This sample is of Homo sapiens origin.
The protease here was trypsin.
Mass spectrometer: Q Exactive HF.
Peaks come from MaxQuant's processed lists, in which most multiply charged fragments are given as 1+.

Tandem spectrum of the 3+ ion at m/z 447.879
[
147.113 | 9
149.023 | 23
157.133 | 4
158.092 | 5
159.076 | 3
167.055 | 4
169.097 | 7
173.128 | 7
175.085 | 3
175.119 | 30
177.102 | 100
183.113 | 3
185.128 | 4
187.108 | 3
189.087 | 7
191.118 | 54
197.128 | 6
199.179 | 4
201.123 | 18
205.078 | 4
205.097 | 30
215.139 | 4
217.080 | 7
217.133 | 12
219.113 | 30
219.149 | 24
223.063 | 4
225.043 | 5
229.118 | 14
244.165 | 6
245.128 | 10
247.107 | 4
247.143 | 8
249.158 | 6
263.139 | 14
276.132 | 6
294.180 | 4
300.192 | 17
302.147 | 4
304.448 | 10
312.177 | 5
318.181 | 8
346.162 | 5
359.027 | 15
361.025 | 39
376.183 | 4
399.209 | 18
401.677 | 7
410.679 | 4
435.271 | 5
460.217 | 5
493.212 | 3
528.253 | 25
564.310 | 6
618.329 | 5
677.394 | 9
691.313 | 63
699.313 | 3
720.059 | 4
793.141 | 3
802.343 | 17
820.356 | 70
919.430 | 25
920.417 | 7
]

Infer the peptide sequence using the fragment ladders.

Precursor record: m/z 447.879 | charge 3+ | neutral mass 1340.615 Da.

y ladder (C-terminus first), start = water + proton (19.018):
y1 175.119: +156.101 = R
y2 312.177: +137.058 = H
y3 399.209: +87.032 = S
y4 528.253: +129.044 = E
y5 691.313: +163.060 = Y
y6 820.356: +129.043 = E
y7 919.430: +99.074 = V
MH+ exceeds the last y ion by 422.19, corresponding to an open gap

b ions in order from the N-terminus, measured from a proton (1.007):
b2 205.097: +204.090 = perhaps F + G (order unknown)
b3 276.132: +71.035 = A

The complement of y 919.430 lies 147.07 from b 276.132: F

From these steps alone: (204.090 Da)AFVEYESHR.

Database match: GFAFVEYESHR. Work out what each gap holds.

204.090: GF, 204.090 by calculation
Calculated mass 1340.615 Da; observed 1340.615 Da.

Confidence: 0.99
Peaks accounted for: y1-NH3 = 158.092 | y1 = 175.119 | a2 = 177.102 | int. ES-CO = 189.087 | int. FA-CO = 191.118 | int. VE-CO = 201.123 | b2 = 205.097 | int. ES = 217.080 | int. FA = 219.113 | int. FV-CO = 219.149 | int. VE = 229.118 | int. FV = 247.143 | b3 = 276.132 | y2 = 312.177 | int. AFV = 318.181 | y5(2+) = 346.162 | int. FVE = 376.183 | y3 = 399.209 | y6-H2O(2+) = 401.677 | y6(2+) = 410.679 | y7(2+) = 460.217 | y4 = 528.253 | y5 = 691.313 | y6-H2O = 802.343 | y6 = 820.356 | y7 = 919.430